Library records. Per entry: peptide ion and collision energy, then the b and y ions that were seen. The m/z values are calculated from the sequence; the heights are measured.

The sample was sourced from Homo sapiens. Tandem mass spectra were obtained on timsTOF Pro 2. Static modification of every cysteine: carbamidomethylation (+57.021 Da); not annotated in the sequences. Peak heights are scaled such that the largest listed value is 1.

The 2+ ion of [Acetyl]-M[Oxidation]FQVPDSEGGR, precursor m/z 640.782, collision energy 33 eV
289.162(0.13) "y3"
337.122(0.14) "b2"
418.204(0.08) "y4"
465.180(0.35) "b3"
505.237(0.34) "y5"
564.249(0.21) "b4"
620.263(0.12) "y6"
717.316(1.00) "y7"
816.385(0.30) "y8"
944.443(0.06) "y9"
1091.512(0.06) "y10"

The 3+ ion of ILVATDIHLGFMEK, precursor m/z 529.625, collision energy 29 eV
227.175(0.20) "b2"
276.155(0.58) "y2"
326.244(0.44) "b3"
407.196(0.23) "y3"
431.218(0.48) "y7²⁺"
487.760(0.37) "y8²⁺"
545.273(0.36) "y9²⁺"
595.797(1.00) "y10²⁺"
611.286(0.32) "y5"
613.356(0.36) "b6"
631.316(0.67) "y11²⁺"
680.850(0.81) "y12²⁺"
724.370(0.27) "y6"
737.392(0.41) "y13²⁺"
861.429(0.22) "y7"
974.513(0.18) "y8"
1089.540(0.08) "y9"
1190.587(0.18) "y10"
1261.625(0.08) "y11"

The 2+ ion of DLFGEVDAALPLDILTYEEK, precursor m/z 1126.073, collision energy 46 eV
229.118(0.87) "b2"
276.155(0.70) "y2"
405.198(0.38) "y3"
433.208(1.00) "b4"
562.251(0.81) "b5"
568.261(0.52) "y4"
661.319(0.17) "b6"
669.309(0.73) "y5"
776.346(0.36) "b7"
782.393(0.19) "y6"
847.383(0.63) "b8"
895.477(0.68) "y7"
918.420(0.33) "b9"
1031.504(0.35) "b10"
1220.641(0.68) "y10"